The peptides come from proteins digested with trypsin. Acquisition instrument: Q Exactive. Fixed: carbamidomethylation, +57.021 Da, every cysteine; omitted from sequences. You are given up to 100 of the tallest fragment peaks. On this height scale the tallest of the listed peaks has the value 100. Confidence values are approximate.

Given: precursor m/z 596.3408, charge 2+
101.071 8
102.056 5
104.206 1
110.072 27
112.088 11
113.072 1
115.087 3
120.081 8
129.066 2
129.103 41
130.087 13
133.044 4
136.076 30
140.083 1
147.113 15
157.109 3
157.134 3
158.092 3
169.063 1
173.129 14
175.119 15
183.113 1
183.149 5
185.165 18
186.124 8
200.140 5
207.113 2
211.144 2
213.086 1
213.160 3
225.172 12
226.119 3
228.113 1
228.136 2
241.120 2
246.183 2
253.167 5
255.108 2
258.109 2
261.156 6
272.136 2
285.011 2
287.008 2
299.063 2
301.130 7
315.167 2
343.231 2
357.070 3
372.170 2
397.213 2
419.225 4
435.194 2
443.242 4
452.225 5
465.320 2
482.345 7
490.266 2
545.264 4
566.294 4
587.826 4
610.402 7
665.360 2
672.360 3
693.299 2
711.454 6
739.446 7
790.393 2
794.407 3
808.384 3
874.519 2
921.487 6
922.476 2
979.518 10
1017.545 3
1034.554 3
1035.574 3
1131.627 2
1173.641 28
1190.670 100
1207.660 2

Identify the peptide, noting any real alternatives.
VIGKEVFSANK
Conf.: strong

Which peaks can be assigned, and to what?
immonium E: 102.056
immonium F: 120.081
y1-H2O+: 129.103
y1-NH3+: 130.087
y1+: 147.113
a2+: 185.165
b2+: 213.160
y2+: 261.156
y3-NH3+: 315.167
y4+: 419.225
y9++: 490.266
y5+: 566.294
precursor-NH3++: 587.826
y6+: 665.360
y7+: 794.407
y9+: 979.518
Probable co-eluting peptide: RLIVQEYNR [z=2] - y1+ 175.119, y3+ 452.225, b4+ 482.345, b5+ 610.402, b6+ 739.446